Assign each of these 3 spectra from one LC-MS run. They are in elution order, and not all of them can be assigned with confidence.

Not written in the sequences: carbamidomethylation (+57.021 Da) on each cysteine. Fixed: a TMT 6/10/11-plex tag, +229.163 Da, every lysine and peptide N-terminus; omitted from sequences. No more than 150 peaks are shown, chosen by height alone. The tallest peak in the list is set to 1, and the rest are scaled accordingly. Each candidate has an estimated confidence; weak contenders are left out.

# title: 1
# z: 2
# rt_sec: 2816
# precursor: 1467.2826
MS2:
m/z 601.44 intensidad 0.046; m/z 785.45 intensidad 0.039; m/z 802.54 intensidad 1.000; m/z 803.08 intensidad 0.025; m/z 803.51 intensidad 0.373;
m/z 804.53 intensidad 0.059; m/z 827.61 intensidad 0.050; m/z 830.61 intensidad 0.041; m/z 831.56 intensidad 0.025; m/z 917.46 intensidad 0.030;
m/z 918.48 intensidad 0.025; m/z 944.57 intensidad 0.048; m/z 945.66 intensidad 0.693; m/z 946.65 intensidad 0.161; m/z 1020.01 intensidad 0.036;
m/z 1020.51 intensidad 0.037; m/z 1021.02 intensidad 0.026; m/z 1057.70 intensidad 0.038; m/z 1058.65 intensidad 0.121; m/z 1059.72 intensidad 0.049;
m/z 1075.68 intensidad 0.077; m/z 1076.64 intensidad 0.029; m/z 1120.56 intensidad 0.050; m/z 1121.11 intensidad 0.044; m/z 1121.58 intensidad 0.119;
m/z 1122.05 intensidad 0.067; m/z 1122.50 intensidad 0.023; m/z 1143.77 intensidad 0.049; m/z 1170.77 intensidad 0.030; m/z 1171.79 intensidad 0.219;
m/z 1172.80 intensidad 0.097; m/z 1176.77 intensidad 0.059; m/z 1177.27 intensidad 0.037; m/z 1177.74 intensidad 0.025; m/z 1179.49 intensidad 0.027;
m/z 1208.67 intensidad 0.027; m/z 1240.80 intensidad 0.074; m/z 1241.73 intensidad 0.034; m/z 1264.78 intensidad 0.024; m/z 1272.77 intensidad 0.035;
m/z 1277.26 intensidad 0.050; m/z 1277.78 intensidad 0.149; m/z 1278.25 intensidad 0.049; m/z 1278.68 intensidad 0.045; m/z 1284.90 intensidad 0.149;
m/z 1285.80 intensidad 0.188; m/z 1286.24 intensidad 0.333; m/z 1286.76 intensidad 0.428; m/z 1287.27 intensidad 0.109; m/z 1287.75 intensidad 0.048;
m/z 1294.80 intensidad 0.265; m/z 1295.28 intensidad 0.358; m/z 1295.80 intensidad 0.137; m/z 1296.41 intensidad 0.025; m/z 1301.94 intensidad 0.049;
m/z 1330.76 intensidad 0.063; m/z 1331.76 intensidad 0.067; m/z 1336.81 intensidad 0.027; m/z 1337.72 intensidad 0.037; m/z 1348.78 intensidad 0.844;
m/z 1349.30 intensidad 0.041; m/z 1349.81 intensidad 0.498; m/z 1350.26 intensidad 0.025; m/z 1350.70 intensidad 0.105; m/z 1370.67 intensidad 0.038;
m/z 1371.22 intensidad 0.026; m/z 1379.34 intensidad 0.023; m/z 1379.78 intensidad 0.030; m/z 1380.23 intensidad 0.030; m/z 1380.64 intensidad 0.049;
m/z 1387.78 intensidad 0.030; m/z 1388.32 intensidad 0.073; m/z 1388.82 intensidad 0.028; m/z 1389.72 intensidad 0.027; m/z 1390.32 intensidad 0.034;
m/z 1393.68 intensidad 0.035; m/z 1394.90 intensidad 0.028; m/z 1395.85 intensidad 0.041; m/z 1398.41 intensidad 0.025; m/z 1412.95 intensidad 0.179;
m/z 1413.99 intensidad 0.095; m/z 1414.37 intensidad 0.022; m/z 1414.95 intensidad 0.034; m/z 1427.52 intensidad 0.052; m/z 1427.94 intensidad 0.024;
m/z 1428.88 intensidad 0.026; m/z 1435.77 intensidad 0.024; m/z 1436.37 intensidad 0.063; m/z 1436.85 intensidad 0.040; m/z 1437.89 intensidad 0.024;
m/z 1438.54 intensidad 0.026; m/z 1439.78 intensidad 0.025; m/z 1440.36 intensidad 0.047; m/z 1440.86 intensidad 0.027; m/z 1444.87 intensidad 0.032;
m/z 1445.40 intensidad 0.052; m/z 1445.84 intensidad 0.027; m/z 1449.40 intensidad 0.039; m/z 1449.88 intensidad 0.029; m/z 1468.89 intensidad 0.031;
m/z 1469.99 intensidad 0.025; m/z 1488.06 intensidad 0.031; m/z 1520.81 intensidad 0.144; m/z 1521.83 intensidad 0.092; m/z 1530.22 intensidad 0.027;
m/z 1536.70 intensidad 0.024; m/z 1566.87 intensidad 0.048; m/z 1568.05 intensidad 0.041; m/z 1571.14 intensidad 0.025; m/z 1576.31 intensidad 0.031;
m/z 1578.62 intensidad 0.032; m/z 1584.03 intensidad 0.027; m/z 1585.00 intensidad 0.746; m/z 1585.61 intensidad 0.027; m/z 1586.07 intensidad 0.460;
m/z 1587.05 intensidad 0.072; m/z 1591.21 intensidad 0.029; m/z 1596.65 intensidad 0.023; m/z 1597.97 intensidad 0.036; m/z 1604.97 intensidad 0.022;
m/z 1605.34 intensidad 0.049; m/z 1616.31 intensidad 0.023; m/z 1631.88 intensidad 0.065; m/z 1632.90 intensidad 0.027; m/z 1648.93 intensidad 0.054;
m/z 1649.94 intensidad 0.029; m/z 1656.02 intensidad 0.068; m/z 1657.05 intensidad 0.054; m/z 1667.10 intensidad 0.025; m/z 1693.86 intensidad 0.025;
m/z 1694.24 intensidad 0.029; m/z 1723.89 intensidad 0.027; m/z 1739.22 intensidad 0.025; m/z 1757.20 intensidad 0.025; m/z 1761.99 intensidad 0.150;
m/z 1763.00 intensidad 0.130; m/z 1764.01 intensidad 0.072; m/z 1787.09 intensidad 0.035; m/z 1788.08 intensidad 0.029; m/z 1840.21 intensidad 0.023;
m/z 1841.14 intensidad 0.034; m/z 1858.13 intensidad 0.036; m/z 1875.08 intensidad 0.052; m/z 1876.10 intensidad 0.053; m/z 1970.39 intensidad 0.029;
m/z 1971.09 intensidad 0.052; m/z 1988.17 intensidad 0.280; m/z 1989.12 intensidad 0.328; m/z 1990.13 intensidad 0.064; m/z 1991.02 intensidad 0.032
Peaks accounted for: y7 802.54, y10 1075.68, y11 1176.77, y12 1277.78, y13 1348.78, y15 1520.81, y16 1648.93, y17 1761.99, y18 1875.08, y19 1988.17, y22^2 1294.80, b3 830.61, b4 945.66, b6 1171.79, b7 1284.90, b8 1412.95, b10 1585.00, b11 1656.02, b13 1858.13, y13-H2O 1330.76, y13-NH3 1331.76, y16-NH3 1631.88, y19-NH3 1971.09, y22-H2O^2 1285.80, b8-NH3 1395.85, b13-H2O 1840.21, b13-NH3 1841.14, a6 1143.77, b5 or y10-NH3 1058.65, b3 M+1 831.56, b4 M+1 946.65, y10 M+1 1076.64, b6 M+1 1172.80, b8 M+1 1413.99, y15 M+1 1521.83, y16-NH3 M+1 1632.90, y16 M+1 1649.94, b11 M+1 1657.05, y17 M+1 1763.00, y18 M+1 1876.10, y19 M+1 1989.12
Possible identities:
#1 DQKDLILQGDATTGTDGNLELTR picked at isotope +1 | 0.99
PTMs: only the fixed ones
Molecular formula: C118[13C]8H212N32[15N]2O45
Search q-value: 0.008

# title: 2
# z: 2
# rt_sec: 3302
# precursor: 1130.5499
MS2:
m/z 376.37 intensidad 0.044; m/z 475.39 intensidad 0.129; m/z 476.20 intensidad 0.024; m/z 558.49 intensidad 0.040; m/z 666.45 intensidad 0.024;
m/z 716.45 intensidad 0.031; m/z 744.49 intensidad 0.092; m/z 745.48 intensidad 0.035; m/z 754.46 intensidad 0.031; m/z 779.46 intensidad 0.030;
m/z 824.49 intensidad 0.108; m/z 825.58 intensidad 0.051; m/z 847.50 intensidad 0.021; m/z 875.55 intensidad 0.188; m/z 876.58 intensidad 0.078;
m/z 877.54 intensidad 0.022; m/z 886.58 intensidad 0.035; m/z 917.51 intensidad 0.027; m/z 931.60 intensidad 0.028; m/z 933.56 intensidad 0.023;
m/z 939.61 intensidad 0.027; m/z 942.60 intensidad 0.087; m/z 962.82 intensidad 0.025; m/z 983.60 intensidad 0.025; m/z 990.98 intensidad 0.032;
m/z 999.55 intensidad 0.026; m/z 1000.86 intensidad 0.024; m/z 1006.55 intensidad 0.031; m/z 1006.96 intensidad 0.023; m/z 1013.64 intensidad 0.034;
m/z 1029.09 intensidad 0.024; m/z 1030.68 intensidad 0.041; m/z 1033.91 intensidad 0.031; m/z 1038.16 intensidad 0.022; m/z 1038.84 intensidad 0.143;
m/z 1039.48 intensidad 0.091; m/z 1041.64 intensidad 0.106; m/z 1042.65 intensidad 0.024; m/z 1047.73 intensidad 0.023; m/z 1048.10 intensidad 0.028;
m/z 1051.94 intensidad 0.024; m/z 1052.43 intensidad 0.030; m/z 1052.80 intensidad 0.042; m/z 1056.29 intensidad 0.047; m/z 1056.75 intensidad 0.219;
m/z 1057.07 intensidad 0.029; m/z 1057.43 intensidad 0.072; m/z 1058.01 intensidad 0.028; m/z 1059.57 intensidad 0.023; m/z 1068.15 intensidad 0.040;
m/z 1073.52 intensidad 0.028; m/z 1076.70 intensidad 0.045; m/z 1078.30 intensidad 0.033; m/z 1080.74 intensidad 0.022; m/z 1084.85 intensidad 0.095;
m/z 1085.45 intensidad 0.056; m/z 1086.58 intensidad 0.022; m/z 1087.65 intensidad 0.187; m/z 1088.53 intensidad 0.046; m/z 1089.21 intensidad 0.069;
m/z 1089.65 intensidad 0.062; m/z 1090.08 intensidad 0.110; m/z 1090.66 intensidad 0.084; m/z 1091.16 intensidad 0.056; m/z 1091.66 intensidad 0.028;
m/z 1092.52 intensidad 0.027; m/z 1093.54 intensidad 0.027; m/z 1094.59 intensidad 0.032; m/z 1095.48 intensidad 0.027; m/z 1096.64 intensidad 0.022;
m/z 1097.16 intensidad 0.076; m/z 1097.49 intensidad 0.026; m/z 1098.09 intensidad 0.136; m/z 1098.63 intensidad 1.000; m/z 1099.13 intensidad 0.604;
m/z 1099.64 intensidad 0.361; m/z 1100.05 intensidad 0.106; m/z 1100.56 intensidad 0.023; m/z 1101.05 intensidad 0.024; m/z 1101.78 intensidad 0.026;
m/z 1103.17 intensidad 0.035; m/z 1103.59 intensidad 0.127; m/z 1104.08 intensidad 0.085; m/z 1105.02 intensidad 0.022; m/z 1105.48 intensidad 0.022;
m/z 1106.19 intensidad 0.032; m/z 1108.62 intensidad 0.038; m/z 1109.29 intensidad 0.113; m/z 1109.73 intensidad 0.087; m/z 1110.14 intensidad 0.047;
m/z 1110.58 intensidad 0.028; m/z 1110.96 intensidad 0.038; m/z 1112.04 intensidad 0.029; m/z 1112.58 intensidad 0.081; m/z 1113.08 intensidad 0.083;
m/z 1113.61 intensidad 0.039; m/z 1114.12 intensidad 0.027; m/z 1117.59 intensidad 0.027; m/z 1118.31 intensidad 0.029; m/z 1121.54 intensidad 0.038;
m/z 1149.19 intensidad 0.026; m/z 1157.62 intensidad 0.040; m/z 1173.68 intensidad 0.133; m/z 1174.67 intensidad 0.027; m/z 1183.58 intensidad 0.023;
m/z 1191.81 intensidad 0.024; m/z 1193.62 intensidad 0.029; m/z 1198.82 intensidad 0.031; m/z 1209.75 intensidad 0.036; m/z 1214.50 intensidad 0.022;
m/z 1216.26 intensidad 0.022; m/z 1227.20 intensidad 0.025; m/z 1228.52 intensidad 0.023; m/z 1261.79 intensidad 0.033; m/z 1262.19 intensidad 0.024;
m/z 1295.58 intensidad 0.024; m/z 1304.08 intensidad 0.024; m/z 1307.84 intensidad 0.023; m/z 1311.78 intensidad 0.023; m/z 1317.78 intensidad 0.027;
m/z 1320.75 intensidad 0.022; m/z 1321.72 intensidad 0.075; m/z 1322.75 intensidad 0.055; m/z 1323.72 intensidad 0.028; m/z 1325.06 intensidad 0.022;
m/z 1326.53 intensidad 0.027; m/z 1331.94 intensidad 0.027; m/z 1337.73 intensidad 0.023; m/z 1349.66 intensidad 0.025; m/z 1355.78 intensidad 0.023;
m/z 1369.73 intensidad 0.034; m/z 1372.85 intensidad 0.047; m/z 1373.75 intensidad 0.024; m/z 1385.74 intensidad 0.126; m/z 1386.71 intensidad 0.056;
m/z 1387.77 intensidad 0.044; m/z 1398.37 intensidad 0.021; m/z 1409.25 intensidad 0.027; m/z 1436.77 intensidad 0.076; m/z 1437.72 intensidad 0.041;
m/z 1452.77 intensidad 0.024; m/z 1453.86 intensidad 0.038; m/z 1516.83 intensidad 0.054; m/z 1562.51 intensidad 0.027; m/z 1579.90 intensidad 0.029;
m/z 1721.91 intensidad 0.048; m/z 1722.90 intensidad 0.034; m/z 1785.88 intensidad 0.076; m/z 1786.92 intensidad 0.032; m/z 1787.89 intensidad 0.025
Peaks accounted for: y1 376.37, y2 475.39, y5 824.49, y6 939.61, y8 1173.68, y10 1385.74, y11 1516.83, b3 558.49, b4 744.49, b5 875.55, b7 1087.65, b9 1321.72, b10 1436.77, b13 1785.88, b8-NH3 1157.62, a5 847.50, y2 M+1 476.20, b4 M+1 745.48, y5 M+1 825.58, b5 M+1 876.58, b7 M+1 1088.53, b9 M+1 1322.75, y10 M+1 1386.71, b10 M+1 1437.72, b13 M+1 1786.92
Possible identities:
#1 ITNWMPDSM[Oxidation]N[Deamidated]FSDVK | 0.80

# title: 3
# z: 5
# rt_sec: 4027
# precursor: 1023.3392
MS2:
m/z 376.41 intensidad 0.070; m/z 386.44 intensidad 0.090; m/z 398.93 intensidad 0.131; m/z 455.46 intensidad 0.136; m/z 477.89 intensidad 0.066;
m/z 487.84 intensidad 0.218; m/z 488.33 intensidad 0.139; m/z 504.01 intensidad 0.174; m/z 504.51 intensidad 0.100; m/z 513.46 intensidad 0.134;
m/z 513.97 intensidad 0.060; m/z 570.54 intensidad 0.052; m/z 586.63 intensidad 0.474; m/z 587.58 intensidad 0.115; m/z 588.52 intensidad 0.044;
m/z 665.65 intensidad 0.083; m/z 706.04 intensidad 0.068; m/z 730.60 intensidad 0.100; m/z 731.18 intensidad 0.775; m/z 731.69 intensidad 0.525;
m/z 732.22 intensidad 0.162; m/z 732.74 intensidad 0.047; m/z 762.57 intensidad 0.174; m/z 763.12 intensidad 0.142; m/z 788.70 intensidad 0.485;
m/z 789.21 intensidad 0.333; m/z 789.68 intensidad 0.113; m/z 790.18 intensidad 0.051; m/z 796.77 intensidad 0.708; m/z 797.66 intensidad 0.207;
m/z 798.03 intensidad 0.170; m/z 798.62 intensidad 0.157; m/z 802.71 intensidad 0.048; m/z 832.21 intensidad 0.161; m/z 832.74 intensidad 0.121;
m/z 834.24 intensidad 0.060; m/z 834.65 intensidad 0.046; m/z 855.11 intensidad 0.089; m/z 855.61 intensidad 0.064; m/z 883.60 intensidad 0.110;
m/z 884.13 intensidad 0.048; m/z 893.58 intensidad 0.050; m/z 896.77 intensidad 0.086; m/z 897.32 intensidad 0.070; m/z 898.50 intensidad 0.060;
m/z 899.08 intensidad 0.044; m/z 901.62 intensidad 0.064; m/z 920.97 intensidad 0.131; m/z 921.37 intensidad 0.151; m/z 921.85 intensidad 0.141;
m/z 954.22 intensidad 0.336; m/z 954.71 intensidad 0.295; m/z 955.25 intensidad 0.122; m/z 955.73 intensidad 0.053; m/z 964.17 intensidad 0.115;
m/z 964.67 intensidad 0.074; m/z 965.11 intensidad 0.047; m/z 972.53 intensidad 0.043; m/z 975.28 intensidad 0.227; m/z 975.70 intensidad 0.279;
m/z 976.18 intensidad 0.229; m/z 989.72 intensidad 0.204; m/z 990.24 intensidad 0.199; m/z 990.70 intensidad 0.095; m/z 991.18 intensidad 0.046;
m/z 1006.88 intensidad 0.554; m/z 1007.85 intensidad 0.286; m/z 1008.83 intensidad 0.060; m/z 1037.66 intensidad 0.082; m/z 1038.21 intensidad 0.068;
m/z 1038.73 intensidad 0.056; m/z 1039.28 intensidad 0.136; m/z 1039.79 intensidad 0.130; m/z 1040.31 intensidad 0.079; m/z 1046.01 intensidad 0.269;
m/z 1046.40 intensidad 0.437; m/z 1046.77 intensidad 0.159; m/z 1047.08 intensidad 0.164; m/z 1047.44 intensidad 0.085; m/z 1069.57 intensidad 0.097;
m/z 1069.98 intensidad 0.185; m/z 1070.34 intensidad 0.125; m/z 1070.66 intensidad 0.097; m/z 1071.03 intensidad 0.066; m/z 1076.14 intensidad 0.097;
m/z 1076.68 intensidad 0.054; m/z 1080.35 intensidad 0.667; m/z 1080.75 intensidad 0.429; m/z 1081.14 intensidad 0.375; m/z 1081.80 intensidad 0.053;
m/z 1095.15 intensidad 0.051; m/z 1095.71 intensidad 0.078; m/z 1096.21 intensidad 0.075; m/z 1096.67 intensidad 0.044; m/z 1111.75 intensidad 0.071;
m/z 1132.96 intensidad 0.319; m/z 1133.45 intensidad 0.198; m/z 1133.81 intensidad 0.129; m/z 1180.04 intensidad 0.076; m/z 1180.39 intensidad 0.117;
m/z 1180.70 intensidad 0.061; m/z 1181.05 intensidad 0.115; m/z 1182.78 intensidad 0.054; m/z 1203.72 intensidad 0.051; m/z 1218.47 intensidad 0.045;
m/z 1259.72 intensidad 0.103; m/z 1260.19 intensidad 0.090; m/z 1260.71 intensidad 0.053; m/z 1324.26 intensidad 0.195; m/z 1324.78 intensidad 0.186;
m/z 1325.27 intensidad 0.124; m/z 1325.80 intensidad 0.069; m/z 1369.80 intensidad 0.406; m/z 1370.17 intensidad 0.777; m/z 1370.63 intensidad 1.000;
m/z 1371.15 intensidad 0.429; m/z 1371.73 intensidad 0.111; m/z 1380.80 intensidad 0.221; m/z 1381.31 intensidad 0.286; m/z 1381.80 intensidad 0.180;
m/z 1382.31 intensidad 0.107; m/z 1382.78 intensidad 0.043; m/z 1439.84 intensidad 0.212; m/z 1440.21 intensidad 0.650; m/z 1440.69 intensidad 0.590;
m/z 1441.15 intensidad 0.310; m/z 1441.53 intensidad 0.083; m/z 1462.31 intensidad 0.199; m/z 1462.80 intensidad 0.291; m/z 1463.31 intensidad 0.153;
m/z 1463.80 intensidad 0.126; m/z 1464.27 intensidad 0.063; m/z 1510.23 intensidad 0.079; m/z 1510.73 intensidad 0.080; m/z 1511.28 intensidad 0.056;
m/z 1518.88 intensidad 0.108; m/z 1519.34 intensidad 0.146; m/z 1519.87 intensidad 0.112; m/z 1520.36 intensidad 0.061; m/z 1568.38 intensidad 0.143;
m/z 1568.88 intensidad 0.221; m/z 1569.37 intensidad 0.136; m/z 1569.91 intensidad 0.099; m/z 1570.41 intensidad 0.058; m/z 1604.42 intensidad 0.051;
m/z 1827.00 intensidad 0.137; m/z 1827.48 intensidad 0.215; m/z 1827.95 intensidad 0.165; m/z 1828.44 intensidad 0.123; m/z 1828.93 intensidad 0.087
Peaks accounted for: y1 376.41, y3 586.63, y5 796.77, y7 1006.88, y7^2 504.01, y9^2 731.18, y10^2 788.70, y11^2 832.21, y12^2 896.77, y13^2 954.22, b6 954.71, b6^2 477.89, b7^2 513.46, b11^2 706.04, b12^2 762.57, b13^2 798.03, b14^2 855.11, b16^2 964.17, b17^2 1037.66, b18^2 1095.15, b21^2 1259.72, b22^2 1324.26, b23^2 1380.80, b24^2 1462.31, b25^2 1518.88, b26^2 1568.38, b31^2 1827.00, b33^3 1370.17, b35^3 1440.21, b3-H2O 570.54, b2-H2O or y6^2 455.46, y14^2 or y7-NH3 989.72, y3 M+1 587.58, y5 M+1 797.66, y7 M+1 1007.85
Possible identities:
#1 NEDRPIAPCGAIANSMFN[Deamidated]DTLELYLVAN[Deamidated]ESDPKPIPIPLK | 0.40
#2 NEDRPIAPCGAIAN[Deamidated]SMFNDTLELYLVAN[Deamidated]ESDPKPIPIPLK | 0.25
#3 N[Deamidated]EDRPIAPCGAIANSMFNDTLELYLVAN[Deamidated]ESDPKPIPIPLK | 0.15
These differ only in where the modification sits.

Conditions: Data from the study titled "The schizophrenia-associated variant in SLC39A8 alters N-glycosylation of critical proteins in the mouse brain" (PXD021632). The study asks whether the schizophrenia-associated A391T variant of the manganese transporter SLC39A8 changes protein N-glycosylation in the brain, using homozygous knock-in mice compared with wild type. Cortex N-glycopeptides from several mice were enriched, TMT-labelled, pooled and fractionated by high-pH reversed phase. These runs are fractions of one multiplexed pool. Sample conditions: organism: Mus musculus; material: cerebral cortex; time: adult; extract: N-glycopeptides (HILIC and multi-lectin enrichment, PNGase F deglycosylated); fraction: 11. The enzyme used for digestion was trypsin. MS2 spectra: CID, acquired on Orbitrap Fusion Lumos. Low-resolution MS/MS; allow 0.5 m/z on fragment masses.